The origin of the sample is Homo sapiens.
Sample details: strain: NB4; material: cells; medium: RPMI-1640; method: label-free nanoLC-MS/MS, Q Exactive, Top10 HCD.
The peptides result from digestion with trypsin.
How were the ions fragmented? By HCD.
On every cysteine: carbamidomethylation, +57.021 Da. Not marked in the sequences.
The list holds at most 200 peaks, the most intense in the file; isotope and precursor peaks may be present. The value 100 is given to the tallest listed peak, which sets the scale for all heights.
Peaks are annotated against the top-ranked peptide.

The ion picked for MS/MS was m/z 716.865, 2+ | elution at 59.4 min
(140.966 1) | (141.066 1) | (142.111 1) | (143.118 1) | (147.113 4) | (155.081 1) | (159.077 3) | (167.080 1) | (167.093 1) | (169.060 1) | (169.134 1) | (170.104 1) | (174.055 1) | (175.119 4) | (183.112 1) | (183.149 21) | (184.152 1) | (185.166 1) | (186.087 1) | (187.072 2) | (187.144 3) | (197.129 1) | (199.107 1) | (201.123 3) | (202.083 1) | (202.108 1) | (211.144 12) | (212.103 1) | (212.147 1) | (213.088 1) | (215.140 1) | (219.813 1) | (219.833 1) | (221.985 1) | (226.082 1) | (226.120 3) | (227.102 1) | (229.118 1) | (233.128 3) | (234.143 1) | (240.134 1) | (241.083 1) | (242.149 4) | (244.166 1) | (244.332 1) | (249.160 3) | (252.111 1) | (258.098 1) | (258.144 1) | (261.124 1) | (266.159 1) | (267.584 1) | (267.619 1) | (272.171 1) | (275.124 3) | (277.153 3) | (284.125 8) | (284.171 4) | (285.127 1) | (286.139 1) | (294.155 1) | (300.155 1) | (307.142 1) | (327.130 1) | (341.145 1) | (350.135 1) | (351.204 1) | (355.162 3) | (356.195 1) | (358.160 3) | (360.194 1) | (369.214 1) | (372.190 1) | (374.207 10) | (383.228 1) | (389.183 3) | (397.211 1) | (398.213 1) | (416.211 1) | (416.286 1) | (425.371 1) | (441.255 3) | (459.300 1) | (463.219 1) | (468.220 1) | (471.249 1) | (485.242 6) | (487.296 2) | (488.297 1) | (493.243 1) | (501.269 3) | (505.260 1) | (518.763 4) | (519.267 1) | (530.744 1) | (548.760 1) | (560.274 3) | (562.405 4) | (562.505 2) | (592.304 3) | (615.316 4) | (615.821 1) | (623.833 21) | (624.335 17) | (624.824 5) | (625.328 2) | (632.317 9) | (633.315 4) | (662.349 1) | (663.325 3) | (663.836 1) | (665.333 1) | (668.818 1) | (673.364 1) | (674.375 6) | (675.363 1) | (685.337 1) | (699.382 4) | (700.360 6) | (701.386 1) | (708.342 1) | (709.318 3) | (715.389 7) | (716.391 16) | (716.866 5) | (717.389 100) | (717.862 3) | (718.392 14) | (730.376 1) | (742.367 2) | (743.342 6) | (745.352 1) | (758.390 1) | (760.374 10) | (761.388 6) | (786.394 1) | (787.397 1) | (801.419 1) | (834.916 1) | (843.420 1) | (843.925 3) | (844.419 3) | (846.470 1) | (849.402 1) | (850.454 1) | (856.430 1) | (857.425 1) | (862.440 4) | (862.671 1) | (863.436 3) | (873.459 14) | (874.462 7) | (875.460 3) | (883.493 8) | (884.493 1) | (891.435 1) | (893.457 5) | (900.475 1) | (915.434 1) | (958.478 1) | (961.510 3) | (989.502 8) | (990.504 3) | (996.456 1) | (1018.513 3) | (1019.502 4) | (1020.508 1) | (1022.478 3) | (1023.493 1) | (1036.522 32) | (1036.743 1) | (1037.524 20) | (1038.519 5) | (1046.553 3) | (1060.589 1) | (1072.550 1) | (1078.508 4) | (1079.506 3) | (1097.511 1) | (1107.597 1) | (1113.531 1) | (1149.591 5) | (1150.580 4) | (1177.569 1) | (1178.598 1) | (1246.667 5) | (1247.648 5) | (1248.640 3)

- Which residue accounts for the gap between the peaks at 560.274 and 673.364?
  Gap: 113.090 | Match: leucine or isoleucine (L/I) | Residue mass: 113.084

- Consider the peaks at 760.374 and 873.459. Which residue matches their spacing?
  Between the peaks lies a gap of 113.085, matching leucine or isoleucine (L/I), for which the residue mass is 113.084.

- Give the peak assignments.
  147.113 → y1
284.171 → y2
398.213 → y3
485.242 → y4
632.317 → y5
760.374 → y6
873.459 → y7
1036.522 → y8
518.763 → y8²⁺
1149.591 → y9
1246.667 → y10
623.833 → y10²⁺
187.072 → b2
284.125 → b3
397.211 → b4
560.274 → b5
673.364 → b6
801.419 → b7
468.220 → y4-NH3
742.367 → y6-H2O
743.342 → y6-NH3
856.430 → y7-NH3
1018.513 → y8-H2O
1019.502 → y8-NH3
615.316 → y10-NH3²⁺
169.060 → b2-H2O
159.077 → a2
369.214 → a4
708.342 → parent-NH3²⁺
716.866 → parent²⁺
183.149 → int. PI-CO
199.107 → int. Q(deam)P-CO
202.083 → int. SN
211.144 → int. PI
227.102 → int. Q(deam)P
242.149 → int. IQ
249.160 → int. IY-CO
252.111 → int. NH
277.153 → int. IY
374.207 → int. PIY
184.152 → int. PI-CO 13C
212.147 → int. PI 13C
285.127 → b3 13C
519.267 → y8²⁺ 13C
615.821 → y10-NH3²⁺ 13C
624.335 → y10²⁺ 13C
633.315 → y5 13C
874.462 → y7 13C
875.460 → y7 13C2
1020.508 → y8-NH3 13C
1037.524 → y8 13C
1038.519 → y8 13C2

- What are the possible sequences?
  GQ(deam)PIYIQFSNHK [near certain]

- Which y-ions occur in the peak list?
  y1, y2, y3, y4, y5, y6, y7, y8, y9 and y10.

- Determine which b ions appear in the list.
  b2, b3, b4, b5, b6 and b7.

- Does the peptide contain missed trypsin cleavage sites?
  There are none.